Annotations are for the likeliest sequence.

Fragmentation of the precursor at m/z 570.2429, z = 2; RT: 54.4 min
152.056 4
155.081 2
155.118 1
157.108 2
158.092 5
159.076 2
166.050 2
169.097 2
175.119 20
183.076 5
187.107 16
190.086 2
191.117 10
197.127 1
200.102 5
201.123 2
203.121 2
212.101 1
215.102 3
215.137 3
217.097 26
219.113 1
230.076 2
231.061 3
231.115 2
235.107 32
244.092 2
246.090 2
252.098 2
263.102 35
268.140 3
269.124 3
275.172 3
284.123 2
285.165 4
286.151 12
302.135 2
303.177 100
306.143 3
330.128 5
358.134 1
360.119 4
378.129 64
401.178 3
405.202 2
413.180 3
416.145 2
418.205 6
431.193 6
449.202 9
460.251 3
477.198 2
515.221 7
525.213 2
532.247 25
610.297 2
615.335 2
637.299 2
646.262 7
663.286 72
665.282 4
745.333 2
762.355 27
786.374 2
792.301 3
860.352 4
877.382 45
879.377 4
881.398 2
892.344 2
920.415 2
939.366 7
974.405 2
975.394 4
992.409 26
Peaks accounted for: 175.119 y1 | 303.177 y2 | 418.205 y3 | 532.247 y4 | 663.286 y5 | 762.355 y6 | 877.382 y7 | 992.409 y8 | 263.102 b2 | 378.129 b3 | 477.198 b4 | 157.108 y1-H2O | 158.092 y1-NH3 | 285.165 y2-H2O | 286.151 y2-NH3 | 401.178 y3-NH3 | 515.221 y4-NH3 | 646.262 y5-NH3 | 745.333 y6-NH3 | 860.352 y7-NH3 | 974.405 y8-H2O | 360.119 b3-H2O | 235.107 a2 | 449.202 a4 | 187.107 int DV-CO | 203.121 int VM-CO | 215.102 int DV | 230.076 int ND | 231.061 int DD | 231.115 int VM | 244.092 int DQ | 246.090 int MN | 330.128 int DDV | 358.134 int NDQ
Ranking:
1) FDDVMNDQR [0.99]
Modified residues: none
Elemental formula: C46H70N14O18S
Theoretical neutral mass: 1138.4713 Da
Precursor error: -0.1 ppm
Bond coverage: 8 of 8
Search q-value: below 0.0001
From protein: Protein translocase subunit SecA 1 (secA1, Q5LWK0)
Position in protein: 643-651
Taxon: Ruegeria pomeroyi
Precursor neutral mass: 1138.471 Da
Residues the ladder does not order: none

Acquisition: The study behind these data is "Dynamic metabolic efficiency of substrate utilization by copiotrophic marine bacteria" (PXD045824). Species listed for the study: Alteromonas macleodii and Ruegeria pomeroyi DSS-3. Proteins were subjected to digestion with trypsin. Which instrument? Orbitrap Fusion.